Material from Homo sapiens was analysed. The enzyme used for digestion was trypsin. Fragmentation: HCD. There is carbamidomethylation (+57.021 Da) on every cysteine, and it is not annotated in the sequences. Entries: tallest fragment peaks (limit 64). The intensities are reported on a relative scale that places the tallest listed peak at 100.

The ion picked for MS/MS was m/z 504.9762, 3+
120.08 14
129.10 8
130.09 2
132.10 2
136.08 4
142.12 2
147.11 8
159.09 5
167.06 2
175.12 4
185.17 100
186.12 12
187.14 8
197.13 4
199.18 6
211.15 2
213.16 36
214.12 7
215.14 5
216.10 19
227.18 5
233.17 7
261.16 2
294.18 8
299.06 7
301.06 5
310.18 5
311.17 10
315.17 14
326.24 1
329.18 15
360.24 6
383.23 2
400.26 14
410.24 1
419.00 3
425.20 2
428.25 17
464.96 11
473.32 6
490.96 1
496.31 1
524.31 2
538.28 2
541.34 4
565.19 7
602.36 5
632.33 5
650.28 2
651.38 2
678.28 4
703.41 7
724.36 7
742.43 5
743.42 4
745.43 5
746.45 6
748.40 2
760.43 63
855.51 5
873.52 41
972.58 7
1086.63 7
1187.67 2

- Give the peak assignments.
  147.11,y1
360.24,y3
473.32,y4
602.36,y5
703.41,y6
760.43,y7
873.52,y8
972.58,y9
1086.63,y10
1187.67,y11
213.16,b2
326.24,b3
541.34,b5
129.10,y1-H2O
130.09,y1-NH3
742.43,y7-H2O
855.51,y8-H2O
524.31,b5-NH3
185.17,a2
186.12,internal-NV-CO
187.14,internal-LT-CO
197.13,internal-LT-H2O
199.18,internal-IL-CO
214.12,internal-NV
215.14,internal-LT
216.10,internal-TN
227.18,internal-IL
311.17,internal-LTN-H2O
315.17,internal-TNV
329.18,internal-LTN
428.25,internal-LTNV

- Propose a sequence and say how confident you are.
  VILTNVLGTELGRK - 99%

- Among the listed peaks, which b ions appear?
  b2, b3 and b5.

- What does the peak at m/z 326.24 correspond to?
  m/z 326.24 is b3: the first 3 residues (VIL), charge 1+.